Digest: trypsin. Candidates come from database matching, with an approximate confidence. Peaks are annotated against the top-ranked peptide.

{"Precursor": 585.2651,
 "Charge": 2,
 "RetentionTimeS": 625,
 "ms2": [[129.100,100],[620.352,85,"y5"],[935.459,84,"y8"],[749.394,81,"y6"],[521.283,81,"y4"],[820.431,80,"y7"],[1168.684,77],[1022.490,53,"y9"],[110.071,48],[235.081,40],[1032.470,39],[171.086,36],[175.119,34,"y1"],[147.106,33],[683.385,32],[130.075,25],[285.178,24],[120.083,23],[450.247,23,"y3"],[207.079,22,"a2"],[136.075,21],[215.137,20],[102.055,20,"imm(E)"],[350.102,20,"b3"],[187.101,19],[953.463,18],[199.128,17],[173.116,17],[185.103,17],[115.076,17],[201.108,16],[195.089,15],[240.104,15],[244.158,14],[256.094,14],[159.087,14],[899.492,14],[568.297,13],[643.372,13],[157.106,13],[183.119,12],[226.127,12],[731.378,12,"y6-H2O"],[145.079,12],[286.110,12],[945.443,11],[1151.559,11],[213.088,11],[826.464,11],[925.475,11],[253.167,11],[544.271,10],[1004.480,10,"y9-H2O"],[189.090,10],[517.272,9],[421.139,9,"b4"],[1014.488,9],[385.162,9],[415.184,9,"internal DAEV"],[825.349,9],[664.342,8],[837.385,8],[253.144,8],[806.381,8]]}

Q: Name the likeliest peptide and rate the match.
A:
1. M[Oxidation]SDAEVAQFR (high, 99%)

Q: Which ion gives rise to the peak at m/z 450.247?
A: For m/z 450.247, the assignment is y3: the last 3 residues (QFR), charge 1+.